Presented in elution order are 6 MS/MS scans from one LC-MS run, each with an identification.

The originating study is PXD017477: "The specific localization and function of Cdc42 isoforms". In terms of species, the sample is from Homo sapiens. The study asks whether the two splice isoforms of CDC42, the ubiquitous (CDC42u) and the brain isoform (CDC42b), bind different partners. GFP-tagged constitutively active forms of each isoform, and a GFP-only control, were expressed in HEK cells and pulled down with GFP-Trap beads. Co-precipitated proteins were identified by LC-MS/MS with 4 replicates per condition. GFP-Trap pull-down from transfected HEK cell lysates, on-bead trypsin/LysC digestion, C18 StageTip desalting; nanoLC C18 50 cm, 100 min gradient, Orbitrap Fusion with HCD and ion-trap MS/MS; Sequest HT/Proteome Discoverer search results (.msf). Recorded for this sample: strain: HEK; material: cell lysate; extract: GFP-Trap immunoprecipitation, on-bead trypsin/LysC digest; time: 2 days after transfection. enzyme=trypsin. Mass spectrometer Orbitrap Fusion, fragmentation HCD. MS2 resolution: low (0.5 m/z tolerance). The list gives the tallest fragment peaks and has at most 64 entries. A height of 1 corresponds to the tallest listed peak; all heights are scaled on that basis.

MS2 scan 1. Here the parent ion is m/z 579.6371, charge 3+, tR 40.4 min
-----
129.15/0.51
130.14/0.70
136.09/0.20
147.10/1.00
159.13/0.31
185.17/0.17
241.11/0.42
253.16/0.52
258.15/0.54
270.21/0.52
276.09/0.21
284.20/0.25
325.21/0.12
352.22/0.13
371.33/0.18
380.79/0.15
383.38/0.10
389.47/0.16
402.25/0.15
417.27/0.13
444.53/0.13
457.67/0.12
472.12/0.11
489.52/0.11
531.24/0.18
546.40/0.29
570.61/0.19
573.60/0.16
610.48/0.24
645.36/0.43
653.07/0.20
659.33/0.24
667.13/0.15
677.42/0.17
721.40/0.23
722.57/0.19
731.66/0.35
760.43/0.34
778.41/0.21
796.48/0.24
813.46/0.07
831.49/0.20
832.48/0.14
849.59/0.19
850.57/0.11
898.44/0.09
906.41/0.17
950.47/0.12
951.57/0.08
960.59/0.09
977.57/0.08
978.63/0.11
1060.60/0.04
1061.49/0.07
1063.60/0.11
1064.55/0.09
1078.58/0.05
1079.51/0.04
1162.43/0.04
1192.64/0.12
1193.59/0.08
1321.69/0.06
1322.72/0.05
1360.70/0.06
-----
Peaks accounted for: 147.10: y(1) +K; 284.20: y(2) +H; 383.38: y(3) +V; 546.40: y(4) +Y; 760.43: y(6) +TI; 831.49: y(7) +A; 1060.60: y(9) +TQ; 778.41: b(6); 906.41: b(7) +Q; 977.57: b(8) +A; 489.52: b(8)++; 1078.58: b(9) +T; 129.15: y(1)-H2O; 130.14: y(1)-NH3; 813.46: y(7)-H2O; 1061.49: b(9)-NH3; 380.79: y(6)++ or b(6)-H2O++; 659.33: y(5) or b(5)-H2O; 573.60: precursor-H2O+++; 136.09: immonium Y; 832.48: y(7) isotope
Interpretation: DLREYTQATIYVHK (secure, 99%)

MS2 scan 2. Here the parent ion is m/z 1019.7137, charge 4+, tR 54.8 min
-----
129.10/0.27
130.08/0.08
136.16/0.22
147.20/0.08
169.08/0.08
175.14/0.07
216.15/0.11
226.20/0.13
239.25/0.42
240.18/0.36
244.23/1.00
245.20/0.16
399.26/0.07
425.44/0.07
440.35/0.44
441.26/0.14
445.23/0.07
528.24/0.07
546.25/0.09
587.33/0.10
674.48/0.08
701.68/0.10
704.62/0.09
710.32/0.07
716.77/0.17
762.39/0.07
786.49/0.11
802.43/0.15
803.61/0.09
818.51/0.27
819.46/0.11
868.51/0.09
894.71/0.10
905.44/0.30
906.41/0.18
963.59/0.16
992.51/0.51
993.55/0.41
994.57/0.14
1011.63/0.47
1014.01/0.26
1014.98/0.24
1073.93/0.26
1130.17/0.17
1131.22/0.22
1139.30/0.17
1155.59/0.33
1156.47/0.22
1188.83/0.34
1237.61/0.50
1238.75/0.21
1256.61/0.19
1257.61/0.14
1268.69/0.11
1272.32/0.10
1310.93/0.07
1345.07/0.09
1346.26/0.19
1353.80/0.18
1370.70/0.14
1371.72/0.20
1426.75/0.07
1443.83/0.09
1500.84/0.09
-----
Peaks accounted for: 147.20: y(1) +K; 244.23: y(2) +P; 440.35: y(4) +PV; 587.33: y(5) +F; 818.51: y(8) +GSS; 905.44: y(9) +S; 992.51: y(10) +S; 1155.59: y(11) +Y; 1256.61: y(12) +T; 1370.70: y(13) +N; 425.44: b(4); 786.49: b(15)++; 894.71: b(17)++ +LC; 1073.93: b(20)++ +EQT; 1139.30: b(21)++ +M; 1188.83: b(22)++ +V; 1353.80: b(25)++ +NSE; 226.20: y(2)-H2O; 239.25: b(2)-H2O; 1014.01: b(19)-H2O++; 1130.17: b(21)-H2O++; 129.10: y(1)-H2O or b(2)++; 674.48: y(6) or b(13)++; 1345.07: b(25)-NH3++ or b(25)-H2O++; 136.16: immonium Y; 441.26: y(4) isotope; 819.46: y(8) isotope; 906.41: y(9) isotope; 993.55: y(10) isotope; 1156.47: y(11) isotope; 1257.61: y(12) isotope
Interpretation: QKPATETSMNTASHSLCEQTMVNSENTYSSGSSFPVPK (probable, 90%)

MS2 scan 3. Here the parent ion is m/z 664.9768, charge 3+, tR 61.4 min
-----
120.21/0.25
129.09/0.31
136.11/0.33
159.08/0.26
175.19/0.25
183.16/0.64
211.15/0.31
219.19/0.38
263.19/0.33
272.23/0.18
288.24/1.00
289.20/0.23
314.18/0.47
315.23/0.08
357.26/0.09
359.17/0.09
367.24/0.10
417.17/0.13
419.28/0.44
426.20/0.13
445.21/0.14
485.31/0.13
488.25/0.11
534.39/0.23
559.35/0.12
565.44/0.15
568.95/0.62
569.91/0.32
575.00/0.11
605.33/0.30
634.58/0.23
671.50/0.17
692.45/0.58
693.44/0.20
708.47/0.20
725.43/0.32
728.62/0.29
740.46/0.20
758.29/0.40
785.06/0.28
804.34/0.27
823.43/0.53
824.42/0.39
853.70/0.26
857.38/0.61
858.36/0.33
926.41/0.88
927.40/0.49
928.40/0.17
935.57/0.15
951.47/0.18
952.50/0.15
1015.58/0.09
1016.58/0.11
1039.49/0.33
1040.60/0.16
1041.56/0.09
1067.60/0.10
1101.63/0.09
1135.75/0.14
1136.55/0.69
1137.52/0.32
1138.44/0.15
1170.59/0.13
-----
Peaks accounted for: 175.19: y(1) +R; 272.23: y(2) +P; 419.28: y(3) +F; 605.33: y(5) +AD; 692.45: y(6) +S; 823.43: y(7) +M; 926.41: y(8) +C; 1039.49: y(9) +L; 1136.55: y(10) +P; 568.95: y(10)++; 758.29: b(7); 857.38: b(8) +V; 1067.60: b(10) +PL; 1170.59: b(11) +C; 426.20: b(4)-NH3; 534.39: b(10)++ or y(4); 120.21: immonium F; 693.44: y(6) isotope; 858.36: b(8) isotope; 927.40: y(8) isotope; 1040.60: y(9) isotope; 1137.52: y(10) isotope
Interpretation: EKANEDAVPLCMSADFPR (probable, 90%)

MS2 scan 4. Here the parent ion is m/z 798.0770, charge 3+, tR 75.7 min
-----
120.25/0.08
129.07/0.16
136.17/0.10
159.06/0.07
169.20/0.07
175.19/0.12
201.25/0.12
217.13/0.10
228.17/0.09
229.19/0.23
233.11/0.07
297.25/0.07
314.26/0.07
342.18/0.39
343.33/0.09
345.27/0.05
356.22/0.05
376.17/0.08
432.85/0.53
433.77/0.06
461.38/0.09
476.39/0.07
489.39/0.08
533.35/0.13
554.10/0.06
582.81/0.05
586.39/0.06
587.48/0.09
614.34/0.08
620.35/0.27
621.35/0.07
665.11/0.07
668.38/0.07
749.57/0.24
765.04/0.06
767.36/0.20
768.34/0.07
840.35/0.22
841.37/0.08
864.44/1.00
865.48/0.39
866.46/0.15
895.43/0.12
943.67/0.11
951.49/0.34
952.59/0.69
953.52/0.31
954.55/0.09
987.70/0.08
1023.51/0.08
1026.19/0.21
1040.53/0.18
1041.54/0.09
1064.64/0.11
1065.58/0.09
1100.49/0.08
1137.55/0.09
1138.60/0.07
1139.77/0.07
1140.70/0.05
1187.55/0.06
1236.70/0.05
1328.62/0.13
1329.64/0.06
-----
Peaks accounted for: 175.19: y(1) +R; 533.35: y(5); 620.35: y(6) +S; 767.36: y(7) +F; 864.44: y(8) +P; 432.85: y(8)++; 951.49: y(9) +S; 1064.64: y(10) +L; 1236.70: y(12) +GD; 952.59: y(18)++; 1026.19: y(19)++ +F; 229.19: b(2) +ID; 342.18: b(3) +I; 489.39: b(4) +F; 586.39: b(5) +P; 1328.62: b(12); 665.11: b(12)++; 765.04: b(14)++ +LS; 943.67: y(18)-H2O++; 1100.49: b(21)-H2O++; 314.26: a(3); 461.38: a(4); 621.35: y(6) isotope; 865.48: y(8) isotope; 1065.58: y(10) isotope; 1329.64: b(12) isotope
Interpretation: IDIFPAKQENGDLSPFSGTSLR (secure, 99%)

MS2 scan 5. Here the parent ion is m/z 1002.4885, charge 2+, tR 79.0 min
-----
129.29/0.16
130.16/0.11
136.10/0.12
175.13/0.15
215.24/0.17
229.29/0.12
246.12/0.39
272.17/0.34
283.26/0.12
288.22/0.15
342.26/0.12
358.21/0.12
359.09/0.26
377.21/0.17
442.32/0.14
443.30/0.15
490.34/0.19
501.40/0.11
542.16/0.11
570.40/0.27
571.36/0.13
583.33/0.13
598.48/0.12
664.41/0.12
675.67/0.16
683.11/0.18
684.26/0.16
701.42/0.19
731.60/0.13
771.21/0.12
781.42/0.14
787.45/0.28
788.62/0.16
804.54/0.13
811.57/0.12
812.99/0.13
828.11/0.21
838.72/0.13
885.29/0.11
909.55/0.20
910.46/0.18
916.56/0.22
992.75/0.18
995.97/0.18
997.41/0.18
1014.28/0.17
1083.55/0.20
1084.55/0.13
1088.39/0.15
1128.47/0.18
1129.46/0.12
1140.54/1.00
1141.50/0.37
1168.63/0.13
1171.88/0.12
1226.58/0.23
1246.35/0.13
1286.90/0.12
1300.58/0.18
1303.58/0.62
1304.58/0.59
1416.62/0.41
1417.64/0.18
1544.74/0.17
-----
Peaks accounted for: 175.13: y(1) +R; 377.21: y(3) +VC; 490.34: y(4) +I; 781.42: y(7) +AGY; 1083.55: y(10) +SNT; 1140.54: y(11) +G; 1303.58: y(12) +Y; 1416.62: y(13) +L; 1544.74: y(14) +Q; 246.12: b(2) +MN; 359.09: b(3) +L; 701.42: b(6) +TQL; 443.30: b(4)-NH3; 136.10: immonium Y; 1084.55: y(10) isotope; 1141.50: y(11) isotope; 1304.58: y(12) isotope; 1417.64: y(13) isotope
Interpretation: MNLTQLYGSNTAGYIVCR (probable, 90%)

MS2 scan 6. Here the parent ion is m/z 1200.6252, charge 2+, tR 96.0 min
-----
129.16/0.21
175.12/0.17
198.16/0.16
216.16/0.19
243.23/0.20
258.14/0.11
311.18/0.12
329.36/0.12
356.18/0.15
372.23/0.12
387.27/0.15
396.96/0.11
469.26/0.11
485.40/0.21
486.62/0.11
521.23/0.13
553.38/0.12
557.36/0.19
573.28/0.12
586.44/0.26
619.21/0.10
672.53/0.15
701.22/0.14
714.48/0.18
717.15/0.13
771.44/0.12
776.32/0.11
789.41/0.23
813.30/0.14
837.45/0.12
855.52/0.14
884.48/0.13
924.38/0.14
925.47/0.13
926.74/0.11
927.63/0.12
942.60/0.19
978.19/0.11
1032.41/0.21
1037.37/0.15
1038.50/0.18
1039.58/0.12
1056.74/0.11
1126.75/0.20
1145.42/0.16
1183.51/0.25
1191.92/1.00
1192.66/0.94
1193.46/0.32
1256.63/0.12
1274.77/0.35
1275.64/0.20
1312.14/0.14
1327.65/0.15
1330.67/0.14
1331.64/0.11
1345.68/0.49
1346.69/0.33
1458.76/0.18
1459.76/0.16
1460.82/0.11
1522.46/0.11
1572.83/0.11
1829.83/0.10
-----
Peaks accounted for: 175.12: y(1) +R; 387.27: y(3) +IV; 557.36: y(5) +GL; 789.41: y(7) +CE; 1032.41: y(9) +QD; 1145.42: y(10) +L; 573.28: y(10)++; 1274.77: y(11) +E; 1345.68: y(12) +A; 1458.76: y(13) +I; 1829.83: y(16) +EEL; 243.23: b(2) +QN; 356.18: b(3) +L; 942.60: b(8); 1126.75: b(10) +IA; 771.44: y(7)-H2O; 1256.63: y(11)-H2O; 1327.65: y(12)-H2O; 553.38: b(5)-H2O; 924.38: b(8)-H2O; 1037.37: b(9)-H2O; 1038.50: b(9)-NH3; 1191.92: precursor-H2O++; 1039.58: b(9)-NH3 isotope; 1275.64: y(11) isotope; 1346.69: y(12) isotope; 1459.76: y(13) isotope
Interpretation: QNLSKEELIAELQDCEGLIVR (probable, 90%)